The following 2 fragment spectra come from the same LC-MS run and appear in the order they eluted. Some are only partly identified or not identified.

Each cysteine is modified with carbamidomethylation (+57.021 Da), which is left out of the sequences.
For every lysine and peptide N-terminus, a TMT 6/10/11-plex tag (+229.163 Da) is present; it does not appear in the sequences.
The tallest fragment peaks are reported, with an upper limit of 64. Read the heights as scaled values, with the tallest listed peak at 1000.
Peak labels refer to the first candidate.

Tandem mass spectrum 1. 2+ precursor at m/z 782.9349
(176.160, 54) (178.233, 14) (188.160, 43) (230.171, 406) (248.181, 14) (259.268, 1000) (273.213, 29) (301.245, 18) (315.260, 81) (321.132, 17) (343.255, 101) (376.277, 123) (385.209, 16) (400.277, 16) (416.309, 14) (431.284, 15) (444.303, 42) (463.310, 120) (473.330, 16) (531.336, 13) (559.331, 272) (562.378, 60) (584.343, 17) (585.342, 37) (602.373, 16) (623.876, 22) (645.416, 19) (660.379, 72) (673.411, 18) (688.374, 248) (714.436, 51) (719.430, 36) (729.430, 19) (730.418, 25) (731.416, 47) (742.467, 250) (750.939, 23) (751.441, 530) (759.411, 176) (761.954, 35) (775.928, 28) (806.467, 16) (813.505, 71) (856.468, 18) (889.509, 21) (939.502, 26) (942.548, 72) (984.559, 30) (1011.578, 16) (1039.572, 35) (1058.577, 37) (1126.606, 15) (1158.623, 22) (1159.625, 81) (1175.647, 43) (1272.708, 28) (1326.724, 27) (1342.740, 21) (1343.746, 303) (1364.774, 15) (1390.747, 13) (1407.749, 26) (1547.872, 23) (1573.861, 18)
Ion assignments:
376.28,y1 +K
463.31,y2 +S
562.38,y3 +V
806.47,y5 +PM[+15.9949]
343.26,b1 +L
444.30,b2 +T
559.33,b3 +D
688.37,b4 +E
759.41,b5 +A
856.47,b6 +P
645.42,y4-CH4SO
742.47,y5-CH4SO
813.51,y6-CH4SO
942.55,y7-CH4SO
1158.62,y9-CH4SO
939.50,b7-CH4SO
315.26,a1
416.31,a2
531.34,a3
660.38,a4
731.42,a5
750.94,prec-CH4SO++
230.17,whole tag
Proposed peptide: LTDEAPM[+15.9949]VSK (99%)
Molecular formula: C62[13C]8H119N13[15N]2O22S | Theoretical neutral mass: 1563.8584 Da | Mass error: -2.0 ppm | Explained intensity: 45% | Residues whose order the peaks leave open: none

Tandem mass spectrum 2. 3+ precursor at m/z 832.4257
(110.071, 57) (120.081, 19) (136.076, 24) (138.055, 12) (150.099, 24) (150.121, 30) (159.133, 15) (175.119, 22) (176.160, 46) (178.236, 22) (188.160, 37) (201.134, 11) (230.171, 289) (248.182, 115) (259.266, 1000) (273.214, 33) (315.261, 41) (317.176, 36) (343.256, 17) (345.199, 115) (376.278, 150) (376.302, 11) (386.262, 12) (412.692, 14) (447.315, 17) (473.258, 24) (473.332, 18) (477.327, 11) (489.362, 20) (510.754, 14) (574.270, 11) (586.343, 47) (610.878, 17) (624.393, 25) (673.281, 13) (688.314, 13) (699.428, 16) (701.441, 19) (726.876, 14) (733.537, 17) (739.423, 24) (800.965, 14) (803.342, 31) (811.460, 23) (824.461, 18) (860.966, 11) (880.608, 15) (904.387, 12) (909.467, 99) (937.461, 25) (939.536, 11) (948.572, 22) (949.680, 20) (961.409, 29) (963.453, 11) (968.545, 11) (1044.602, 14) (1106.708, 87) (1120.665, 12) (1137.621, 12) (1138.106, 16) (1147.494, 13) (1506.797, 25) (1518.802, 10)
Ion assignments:
376.28,y1 +K
733.54,y2 +K
880.61,y3 +F
1106.71,y5 +PE
610.88,y6++ +N
345.20,b1 +D
120.08,imm. F
230.17,whole tag
Proposed peptide: DGGNNDTGWENPEFKK (70%)

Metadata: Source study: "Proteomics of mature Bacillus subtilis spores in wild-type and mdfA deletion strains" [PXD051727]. Taxonomy: Bacillus subtilis PY79. Sample conditions: strain: PY79; material: mature spores; extract: high pH reversed-phase peptide fraction; fraction: 3. Protease for the digest: trypsin. Spectra from Orbitrap Fusion.